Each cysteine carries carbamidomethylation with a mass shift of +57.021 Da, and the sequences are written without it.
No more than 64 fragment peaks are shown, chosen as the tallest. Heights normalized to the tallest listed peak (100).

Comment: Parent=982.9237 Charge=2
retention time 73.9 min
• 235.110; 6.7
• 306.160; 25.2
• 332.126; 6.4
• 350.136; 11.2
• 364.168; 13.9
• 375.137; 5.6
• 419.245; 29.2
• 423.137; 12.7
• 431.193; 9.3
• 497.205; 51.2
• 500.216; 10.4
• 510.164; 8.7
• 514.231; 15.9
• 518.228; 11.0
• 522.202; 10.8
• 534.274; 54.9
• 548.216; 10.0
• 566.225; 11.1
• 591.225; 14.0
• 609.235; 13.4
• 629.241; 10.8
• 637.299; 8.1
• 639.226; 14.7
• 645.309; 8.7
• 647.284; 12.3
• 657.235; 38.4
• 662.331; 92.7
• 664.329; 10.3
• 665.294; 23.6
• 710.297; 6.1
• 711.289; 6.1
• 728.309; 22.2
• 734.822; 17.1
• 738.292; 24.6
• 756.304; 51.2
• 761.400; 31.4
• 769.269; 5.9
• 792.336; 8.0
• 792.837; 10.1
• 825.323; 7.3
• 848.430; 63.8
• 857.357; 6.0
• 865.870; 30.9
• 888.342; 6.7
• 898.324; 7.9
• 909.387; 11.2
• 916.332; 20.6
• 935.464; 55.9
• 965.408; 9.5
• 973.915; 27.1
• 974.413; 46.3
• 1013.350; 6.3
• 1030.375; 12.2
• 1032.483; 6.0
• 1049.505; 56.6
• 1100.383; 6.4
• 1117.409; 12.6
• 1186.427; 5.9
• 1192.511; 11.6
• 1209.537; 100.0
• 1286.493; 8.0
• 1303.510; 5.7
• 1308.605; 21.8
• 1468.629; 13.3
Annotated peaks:
| m/z | ion |
|---|---|
| 235.110 | b2 |
| 306.160 | y2 |
| 332.126 | int. SFD-H2O |
| 350.136 | int. SFD |
| 364.168 | b3-H2O |
| 375.137 | int. DCV |
| 419.245 | y3 |
| 423.137 | int. FDC |
| 497.205 | b4 |
| 510.164 | int. SFDC |
| 522.202 | int. FDCV |
| 534.274 | y4 |
| 629.241 | a5 |
| 639.226 | b5-H2O |
| 645.309 | y5-NH3 |
| 657.235 | b5 |
| 662.331 | y5 |
| 728.309 | a6 |
| 734.822 | y12 2+ |
| 738.292 | b6-H2O |
| 756.304 | b6 |
| 761.400 | y6 |
| 792.336 | y13 2+ |
| 792.837 | y13 2+ iso1 |
| 848.430 | y7 |
| 857.357 | y14-NH3 2+ |
| 865.870 | y14 2+ |
| 888.342 | a7 |
| 898.324 | b7-H2O |
| 909.387 | y15 2+ |
| 916.332 | b7 |
| 935.464 | y8 |
| 973.915 | precursor-H2O 2+ |
| 974.413 | precursor-NH3 2+ |
| 1013.350 | b8-NH3 |
| 1030.375 | b8 |
| 1032.483 | y9-NH3 |
| 1049.505 | y9 |
| 1100.383 | b9-NH3 |
| 1117.409 | b9 |
| 1186.427 | b10-H2O |
| 1192.511 | y10-NH3 |
| 1209.537 | y10 |
| 1286.493 | b11-NH3 |
| 1303.510 | b11 |
| 1308.605 | y11 |
| 1468.629 | y12 |
Rank 1: FSFDCVCNSSVQDLMR
ID confidence: moderate, 75%

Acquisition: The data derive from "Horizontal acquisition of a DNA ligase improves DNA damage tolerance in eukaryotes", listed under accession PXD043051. Material from Adineta vaga was analysed. Conditions of this sample: material: whole animal soluble protein extract. Enzyme used for proteolysis: trypsin. The peptides were measured on timsTOF Pro.